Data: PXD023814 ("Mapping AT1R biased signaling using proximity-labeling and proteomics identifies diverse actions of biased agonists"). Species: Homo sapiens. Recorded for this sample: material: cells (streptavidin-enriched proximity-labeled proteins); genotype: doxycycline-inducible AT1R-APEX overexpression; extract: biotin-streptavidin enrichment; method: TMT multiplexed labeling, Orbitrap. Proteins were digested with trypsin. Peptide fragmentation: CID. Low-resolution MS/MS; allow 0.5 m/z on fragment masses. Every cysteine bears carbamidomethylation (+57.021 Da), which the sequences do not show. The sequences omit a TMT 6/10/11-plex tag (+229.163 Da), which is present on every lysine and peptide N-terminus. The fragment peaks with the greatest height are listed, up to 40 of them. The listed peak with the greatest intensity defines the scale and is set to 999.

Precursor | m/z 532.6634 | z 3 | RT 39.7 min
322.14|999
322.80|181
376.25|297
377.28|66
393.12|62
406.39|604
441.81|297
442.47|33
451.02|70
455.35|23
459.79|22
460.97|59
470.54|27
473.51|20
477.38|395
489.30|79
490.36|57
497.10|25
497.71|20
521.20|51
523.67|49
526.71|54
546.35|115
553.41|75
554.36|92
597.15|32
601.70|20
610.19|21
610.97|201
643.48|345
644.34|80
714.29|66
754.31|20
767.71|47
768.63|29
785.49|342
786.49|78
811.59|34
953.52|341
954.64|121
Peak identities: 376.25: y1 +K; 489.30: y2 +I; 546.35: y3 +G; 643.48: y4 +P; 322.14: y4^2; 811.59: y6 +PA; 406.39: y6^2; 785.49: b5; 953.52: b7 +PA; 477.38: b7^2; 554.36: b9^2 +PG; 610.97: b10^2 +I; 441.81: y7^2 or b6^2; 377.28: y1 M+1; 644.34: y4 M+1; 786.49: b5 M+1; 954.64: b7 M+1
Leading candidate: IIEEAPAPGIK (secure, 99%)
Modifications: only the fixed ones; Elemental formula: C68[13C]8H128N14[15N]2O20; Theoretical neutral mass: 1594.9700 Da; Precursor error: -1.0 ppm; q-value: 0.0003; Protein: Methylcrotonoyl-CoA carboxylase subunit alpha, mitochondrial (MCCC1, Q96RQ3); Residues: 285-295; Organism: Homo sapiens; Neutral mass: 1594.968 Da